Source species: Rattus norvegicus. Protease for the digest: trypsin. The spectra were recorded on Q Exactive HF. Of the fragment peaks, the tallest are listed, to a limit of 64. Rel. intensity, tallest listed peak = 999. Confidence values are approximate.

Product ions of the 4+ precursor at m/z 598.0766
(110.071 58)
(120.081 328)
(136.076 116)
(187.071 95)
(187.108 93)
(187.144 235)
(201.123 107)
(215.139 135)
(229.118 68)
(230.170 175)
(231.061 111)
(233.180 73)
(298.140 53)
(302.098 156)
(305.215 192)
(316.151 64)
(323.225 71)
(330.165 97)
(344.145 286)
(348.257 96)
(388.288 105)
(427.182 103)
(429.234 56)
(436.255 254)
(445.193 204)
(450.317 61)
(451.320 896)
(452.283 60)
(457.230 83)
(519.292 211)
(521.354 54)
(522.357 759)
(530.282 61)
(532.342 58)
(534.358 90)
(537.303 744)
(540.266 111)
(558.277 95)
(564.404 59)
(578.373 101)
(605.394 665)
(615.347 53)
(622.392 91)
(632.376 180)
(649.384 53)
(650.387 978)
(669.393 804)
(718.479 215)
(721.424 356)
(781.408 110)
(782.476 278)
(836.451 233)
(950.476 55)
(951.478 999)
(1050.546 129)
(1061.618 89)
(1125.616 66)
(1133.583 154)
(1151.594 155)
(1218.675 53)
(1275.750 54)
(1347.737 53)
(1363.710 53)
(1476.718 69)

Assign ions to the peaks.
y1 +K[TMTpro] at 451.320, y2 +A at 522.357, y3 +M[Oxidation] at 669.393, y4 +I at 782.476, y7 +DDL at 1125.616, b1 +[TMTpro]-M at 436.255, b2 +T at 537.303, b3 +L at 650.387, b4 +A at 721.424, b5 +D at 836.451, b6 +D at 951.478, b7 +V at 1050.546, b8 +T at 1151.594, y3-CH4SO at 605.394, y4-CH4SO at 718.479, y7-CH4SO at 1061.618, y9-CH4SO at 1275.750, b2-H2O at 519.292, b3-H2O at 632.376, b8-H2O at 1133.583, b11-H2O at 1476.718, a3 at 622.392, int AD at 187.071, int TL-CO at 187.144, int VT at 201.123, int TL at 215.139, int LD at 229.118, int DD at 231.061, int DVT-H2O at 298.140, int ADD at 302.098, int DVT at 316.151, int TLD at 330.165, int LDD at 344.145, int DVTL at 429.234, int TLDD at 445.193, int LDDL at 457.230, intact tag at 305.215

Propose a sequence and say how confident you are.
  [TMTpro]-MTLADDVTLDDLIM[Oxidation]AK[TMTpro] [0.99]

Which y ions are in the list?
y1, y2, y3, y4 and y7.

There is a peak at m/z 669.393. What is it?
m/z 669.393: y3, the last 3 residues (MAK), charge 1+.

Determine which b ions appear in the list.
b1, b2, b3, b4, b5, b6, b7 and b8.

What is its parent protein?
26S proteasome regulatory subunit 4 (Psmc1, P62193), residues 372 to 387.